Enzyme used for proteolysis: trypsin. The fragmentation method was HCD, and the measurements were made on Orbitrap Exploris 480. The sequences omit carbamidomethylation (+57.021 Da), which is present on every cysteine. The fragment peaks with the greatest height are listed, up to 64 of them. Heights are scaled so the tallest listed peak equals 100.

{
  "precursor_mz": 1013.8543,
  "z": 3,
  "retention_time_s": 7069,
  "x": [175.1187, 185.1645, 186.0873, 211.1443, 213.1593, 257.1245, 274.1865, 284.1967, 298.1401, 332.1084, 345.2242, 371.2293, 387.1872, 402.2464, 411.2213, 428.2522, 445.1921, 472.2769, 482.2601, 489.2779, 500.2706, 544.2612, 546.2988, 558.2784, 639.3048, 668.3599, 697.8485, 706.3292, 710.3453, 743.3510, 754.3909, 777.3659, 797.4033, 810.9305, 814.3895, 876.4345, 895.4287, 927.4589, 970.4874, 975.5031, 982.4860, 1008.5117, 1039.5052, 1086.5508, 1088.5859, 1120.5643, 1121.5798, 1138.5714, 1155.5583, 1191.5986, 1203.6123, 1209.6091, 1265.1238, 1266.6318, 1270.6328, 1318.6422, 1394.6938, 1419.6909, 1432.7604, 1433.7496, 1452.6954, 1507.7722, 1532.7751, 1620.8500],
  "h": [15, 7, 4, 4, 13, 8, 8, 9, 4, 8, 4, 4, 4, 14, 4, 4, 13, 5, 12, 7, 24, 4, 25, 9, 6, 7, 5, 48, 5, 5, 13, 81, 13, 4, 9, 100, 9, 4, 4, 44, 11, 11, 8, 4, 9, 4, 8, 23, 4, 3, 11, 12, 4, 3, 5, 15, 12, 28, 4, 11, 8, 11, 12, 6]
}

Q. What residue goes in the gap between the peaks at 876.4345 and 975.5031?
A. Here the gap is 99.0686, a match for valine (V) with its residue mass of 99.0684.

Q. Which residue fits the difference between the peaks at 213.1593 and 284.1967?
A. Peak-to-peak difference 71.0374; matches alanine (A), residue mass 71.0371.

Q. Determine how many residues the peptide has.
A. A total of 31 residues.

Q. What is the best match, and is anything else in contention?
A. VLASEPAEGQGVAGQLLTDDLVVACGSGAVR
Posterior probability: 0.99
Not ruled out: none close

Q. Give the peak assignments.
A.
ion	m/z
y(9)+	876.4345
y(8)+	777.3659
y(7)+	706.3292
y(10)+	975.5031
y(14)+	1419.6909
y(6)+	546.2988
b(5)+	500.2706
b(12)+	1138.5714
y(13)+	1318.6422
y(1)+	175.1187
y(4)+	402.2464
b(2)+	213.1593
b(8)+	797.4033
int. LTDD	445.1921
b(15)+	1394.6938
b(13)+	1209.6091
b(5)-H2O+	482.2601
y(15)+	1532.7751
b(16)+	1507.7722
y(12)+	1203.6123
b(10)+	982.4860
y(11)+	1088.5859
b(3)+	284.1967
int. TDD	332.1084
b(11)+	1039.5052
y(2)+	274.1865
int. AGQ	257.1245
y(5)+	489.2779
a(2)+	185.1645
b(7)+	668.3599
b(17)+	1620.8500
a(5)+	472.2769
y(14)++	710.3453
y(26)++	1270.6328
y(3)+	345.2242
b(12)-H2O+	1120.5643
int. EPA	298.1401
int. GQ	186.0873
b(4)+	371.2293
b(13)-H2O+	1191.5986
b(14)+	1266.6318